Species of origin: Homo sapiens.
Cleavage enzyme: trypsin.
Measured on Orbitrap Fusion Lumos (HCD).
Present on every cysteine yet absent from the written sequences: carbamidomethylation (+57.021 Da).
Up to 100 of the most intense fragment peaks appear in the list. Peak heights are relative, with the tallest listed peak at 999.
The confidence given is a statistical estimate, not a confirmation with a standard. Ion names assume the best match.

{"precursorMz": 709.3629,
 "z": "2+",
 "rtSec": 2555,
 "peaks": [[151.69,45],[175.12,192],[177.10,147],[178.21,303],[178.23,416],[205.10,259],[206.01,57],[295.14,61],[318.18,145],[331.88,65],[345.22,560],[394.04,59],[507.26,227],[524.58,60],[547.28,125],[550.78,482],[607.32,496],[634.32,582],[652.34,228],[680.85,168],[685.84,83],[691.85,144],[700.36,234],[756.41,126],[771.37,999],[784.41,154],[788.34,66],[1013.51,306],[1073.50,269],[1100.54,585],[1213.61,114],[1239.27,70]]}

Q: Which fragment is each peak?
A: y1 (175.12), y3 (345.22), y5 (547.28), y6 (634.32), y7 (771.37), y8 (1013.51), y8 2+ (507.26), y9 (1100.54), y9 2+ (550.78), y10 2+ (607.32), y11 2+ (680.85), b2 (205.10), b3 (318.18), b6 (784.41), b9 (1073.50), a2 (177.10), p-H2O 2+ (700.36)

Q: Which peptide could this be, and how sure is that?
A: GFLSK[GG]HSSDGLR
Conf.: secure, 99%
Close rivals: n/a

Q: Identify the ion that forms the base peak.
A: The ion y7 accounts for m/z 771.37: the last 7 residues (HSSDGLR), charge 1+.